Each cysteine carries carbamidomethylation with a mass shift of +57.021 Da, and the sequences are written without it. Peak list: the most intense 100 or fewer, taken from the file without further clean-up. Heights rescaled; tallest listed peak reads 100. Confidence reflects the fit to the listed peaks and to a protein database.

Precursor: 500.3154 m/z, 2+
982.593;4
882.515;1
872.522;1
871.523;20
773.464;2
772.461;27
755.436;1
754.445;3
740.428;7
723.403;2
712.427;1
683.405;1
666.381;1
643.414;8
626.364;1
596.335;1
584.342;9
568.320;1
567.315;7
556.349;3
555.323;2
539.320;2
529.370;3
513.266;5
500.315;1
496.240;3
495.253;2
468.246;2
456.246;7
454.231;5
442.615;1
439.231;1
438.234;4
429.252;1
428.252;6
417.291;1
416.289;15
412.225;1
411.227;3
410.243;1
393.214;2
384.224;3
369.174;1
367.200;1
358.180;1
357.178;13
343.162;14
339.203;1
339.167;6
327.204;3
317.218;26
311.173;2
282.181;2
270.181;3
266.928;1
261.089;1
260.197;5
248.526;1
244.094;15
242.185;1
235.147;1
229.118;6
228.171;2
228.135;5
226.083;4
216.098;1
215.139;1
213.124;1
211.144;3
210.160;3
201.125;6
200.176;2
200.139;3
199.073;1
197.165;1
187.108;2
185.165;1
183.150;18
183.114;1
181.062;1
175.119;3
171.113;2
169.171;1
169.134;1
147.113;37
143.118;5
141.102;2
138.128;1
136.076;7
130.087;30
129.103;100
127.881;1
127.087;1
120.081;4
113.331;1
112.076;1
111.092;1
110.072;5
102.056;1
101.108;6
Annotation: 101.108 [a1] | 102.056 [immonium E] | 129.103 [y1-H2O] | 130.087 [y1-NH3] | 143.118 [internal-GI-CO] | 147.113 [y1] | 171.113 [internal-GI] | 200.139 [internal-NL-CO] | 200.176 [a2] | 201.125 [internal-VE-CO] | 210.160 [b2-H2O] | 211.144 [b2-NH3] | 216.098 [internal-EN-CO] | 226.083 [internal-EN-H2O] | 228.135 [internal-NL] | 228.171 [b2] | 229.118 [internal-VE] | 242.185 [y2-H2O] | 244.094 [internal-EN] | 260.197 [y2] | 270.181 [internal-LVG] | 317.218 [y3] | 327.204 [internal-NLV] | 339.167 [internal-ENL-H2O] | 339.203 [b3-H2O] | 343.162 [internal-VEN] | 357.178 [internal-ENL] | 358.180 [internal-ENL isotope] | 384.224 [internal-NLVG] | 416.289 [y4] | 417.291 [y4 isotope] | 454.231 [b4-NH3] | 456.246 [internal-VENL] | 500.315 [prec^2] | 529.370 [y5] | 556.349 [a5] | 567.315 [b5-NH3] | 568.320 [b5-NH3 isotope] | 584.342 [b5] | 643.414 [y6] | 666.381 [b6-NH3] | 683.405 [b6] | 723.403 [b7-NH3] | 740.428 [b7] | 754.445 [y7-H2O] | 755.436 [y7-NH3] | 772.461 [y7] | 773.464 [y7 isotope] | 871.523 [y8] | 872.522 [y8 isotope]
Sequences that fit:
1) KVENLVGIK (99%)
PTMs: none; Chemical formula: C45H82N12O13; Calculated monoisotopic mass: 998.6124 Da; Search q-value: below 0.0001; Neutral mass: 998.616 Da; Residues whose order the peaks leave open: none

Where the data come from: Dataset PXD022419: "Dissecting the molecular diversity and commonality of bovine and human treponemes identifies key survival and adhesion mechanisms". Protease for the digest: trypsin. For these measurements the instrument was Q Exactive.